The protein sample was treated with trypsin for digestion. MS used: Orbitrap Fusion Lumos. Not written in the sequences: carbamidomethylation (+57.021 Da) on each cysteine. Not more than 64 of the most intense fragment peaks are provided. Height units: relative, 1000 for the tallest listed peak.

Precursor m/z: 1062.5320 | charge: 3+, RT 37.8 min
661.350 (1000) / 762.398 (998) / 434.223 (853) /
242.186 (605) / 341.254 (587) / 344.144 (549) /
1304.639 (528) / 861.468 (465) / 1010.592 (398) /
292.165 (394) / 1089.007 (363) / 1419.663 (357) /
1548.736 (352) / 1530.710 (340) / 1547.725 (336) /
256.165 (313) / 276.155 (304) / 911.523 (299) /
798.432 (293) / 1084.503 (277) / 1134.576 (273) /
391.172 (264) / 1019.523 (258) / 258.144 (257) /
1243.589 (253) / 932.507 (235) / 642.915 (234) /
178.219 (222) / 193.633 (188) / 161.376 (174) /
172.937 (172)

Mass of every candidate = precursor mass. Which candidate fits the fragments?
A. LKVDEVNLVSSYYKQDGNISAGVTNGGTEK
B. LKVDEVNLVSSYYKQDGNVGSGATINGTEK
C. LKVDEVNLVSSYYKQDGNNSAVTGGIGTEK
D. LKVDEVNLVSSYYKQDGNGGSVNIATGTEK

LKVDEVNLVSSYYKQDGNNSAVTGGIGTEK (C). How many b and y ions match? 10 for A, 12 for B, 15 for C and 12 for D.

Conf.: near certain
Peaks accounted for:
b2	242.186
y2-H2O	258.144
y2	276.155
int. YK	292.165
b3	341.254
int. VDE	344.144
y4	434.223
y7	661.350
y8	762.398
b7	798.432
y9	861.468
b8	911.523
y10	932.507
b9	1010.592
y11	1019.523
y14	1304.639
y15	1419.663
y16-NH3	1530.710
y16	1547.725
y16 isotope	1548.736